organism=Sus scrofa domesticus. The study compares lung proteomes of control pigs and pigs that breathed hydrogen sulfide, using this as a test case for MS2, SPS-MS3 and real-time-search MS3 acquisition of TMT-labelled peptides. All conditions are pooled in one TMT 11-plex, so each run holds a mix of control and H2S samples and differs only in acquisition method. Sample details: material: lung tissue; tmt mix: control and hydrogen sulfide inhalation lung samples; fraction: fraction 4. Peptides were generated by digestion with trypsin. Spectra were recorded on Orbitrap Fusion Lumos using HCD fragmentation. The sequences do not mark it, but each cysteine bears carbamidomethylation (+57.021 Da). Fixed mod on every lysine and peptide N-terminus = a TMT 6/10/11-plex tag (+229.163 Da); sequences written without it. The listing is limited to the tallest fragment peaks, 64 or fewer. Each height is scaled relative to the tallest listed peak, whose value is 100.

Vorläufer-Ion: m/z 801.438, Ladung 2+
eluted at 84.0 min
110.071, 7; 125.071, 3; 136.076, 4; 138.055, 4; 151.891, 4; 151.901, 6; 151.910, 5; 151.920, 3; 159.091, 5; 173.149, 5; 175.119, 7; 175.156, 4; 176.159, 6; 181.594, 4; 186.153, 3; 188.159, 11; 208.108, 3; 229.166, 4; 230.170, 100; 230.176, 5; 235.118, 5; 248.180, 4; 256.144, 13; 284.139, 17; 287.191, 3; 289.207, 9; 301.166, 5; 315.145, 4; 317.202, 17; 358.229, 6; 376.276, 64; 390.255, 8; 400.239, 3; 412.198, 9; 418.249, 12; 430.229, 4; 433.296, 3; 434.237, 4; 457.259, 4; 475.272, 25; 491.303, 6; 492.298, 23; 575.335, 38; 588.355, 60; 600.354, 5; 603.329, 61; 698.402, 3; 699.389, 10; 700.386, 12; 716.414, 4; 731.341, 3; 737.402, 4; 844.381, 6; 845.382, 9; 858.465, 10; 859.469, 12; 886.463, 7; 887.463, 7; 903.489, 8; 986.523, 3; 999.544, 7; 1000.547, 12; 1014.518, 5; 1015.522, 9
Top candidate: STGQPWQPDK, confident, 99%
Calculated mass: 1600.8615 Da
Order not shown by the fragments: none
Explained peaks: 376.276 -> y1, 491.303 -> y2, 588.355 -> y3, 716.414 -> y4, 999.544 -> y6, 317.202 -> b1, 418.249 -> b2, 475.272 -> b3, 603.329 -> b4, 700.386 -> b5, 886.463 -> b6, 1014.518 -> b7, 698.402 -> y4-H2O, 699.389 -> y4-NH3, 400.239 -> b2-H2O, 457.259 -> b3-H2O, 289.207 -> a1, 390.255 -> a2, 575.335 -> a4, 858.465 -> a6, 986.523 -> a7, 256.144 -> int(PW-CO), 284.139 -> int(PW), 315.145 -> int(WQ), 412.198 -> int(QPW), 159.091 -> Imm-W, 230.170 -> cleaved tag, 887.463 -> b6 isotope